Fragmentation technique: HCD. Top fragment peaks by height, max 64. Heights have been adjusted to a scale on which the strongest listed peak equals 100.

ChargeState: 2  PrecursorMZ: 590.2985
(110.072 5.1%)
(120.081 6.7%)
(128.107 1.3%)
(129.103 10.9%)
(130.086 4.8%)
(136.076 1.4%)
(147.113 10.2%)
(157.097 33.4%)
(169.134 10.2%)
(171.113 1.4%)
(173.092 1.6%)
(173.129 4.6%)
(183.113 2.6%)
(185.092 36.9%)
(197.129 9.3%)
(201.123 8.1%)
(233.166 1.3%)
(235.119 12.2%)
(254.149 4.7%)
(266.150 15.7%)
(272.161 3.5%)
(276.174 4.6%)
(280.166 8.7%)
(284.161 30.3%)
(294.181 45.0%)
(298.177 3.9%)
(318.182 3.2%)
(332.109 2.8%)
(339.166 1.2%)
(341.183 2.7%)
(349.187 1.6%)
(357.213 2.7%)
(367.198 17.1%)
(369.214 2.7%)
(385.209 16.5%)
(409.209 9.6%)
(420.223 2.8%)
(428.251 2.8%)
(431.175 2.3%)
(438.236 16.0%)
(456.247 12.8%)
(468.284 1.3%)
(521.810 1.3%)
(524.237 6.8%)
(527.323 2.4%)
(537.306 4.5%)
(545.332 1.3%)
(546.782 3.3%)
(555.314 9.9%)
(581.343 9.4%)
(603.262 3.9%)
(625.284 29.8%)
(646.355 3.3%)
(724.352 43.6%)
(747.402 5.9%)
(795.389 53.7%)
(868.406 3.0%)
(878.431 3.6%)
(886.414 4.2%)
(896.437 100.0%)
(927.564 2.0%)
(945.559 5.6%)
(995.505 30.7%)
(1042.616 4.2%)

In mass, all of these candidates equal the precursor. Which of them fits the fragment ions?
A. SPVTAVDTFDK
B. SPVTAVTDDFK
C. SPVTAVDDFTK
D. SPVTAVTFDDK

SPVTAVTDDFK, choice B. b and y ions matched: 13 for A, 16 for B, 12 for C and 13 for D.

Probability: 0.99
Identified fragments:
896.44 → y8+
795.39 → y7+
294.18 → y2+
724.35 → y6+
185.09 → b2+
157.10 → a2+
995.51 → y9+
284.16 → b3+
625.28 → y5+
367.20 → b4-H2O+
385.21 → b4+
438.24 → b5-H2O+
266.15 → b3-H2O+
456.25 → b5+
129.10 → y1-H2O+
147.11 → y1+
169.13 → internal-PV-CO
555.31 → b6+
409.21 → y3+
197.13 → internal-PV
280.17 → internal-PVT-H2O
201.12 → internal-VT
524.24 → y4+
120.08 → F immonium
130.09 → y1-NH3+
254.15 → internal-VTA-H2O
173.13 → internal-VT-CO
537.31 → b6-H2O+
886.41 → b9+
298.18 → internal-PVT
878.43 → y8-H2O+
272.16 → internal-VTA
546.78 → y10++
868.41 → b9-H2O+
428.25 → a5+
332.11 → internal-TDD
369.21 → internal-PVTA
357.21 → a4+
183.11 → internal-VT-H2O
527.32 → a6+
431.18 → internal-VTDD
173.09 → internal-TA
171.11 → internal-AV
468.28 → internal-PVTAV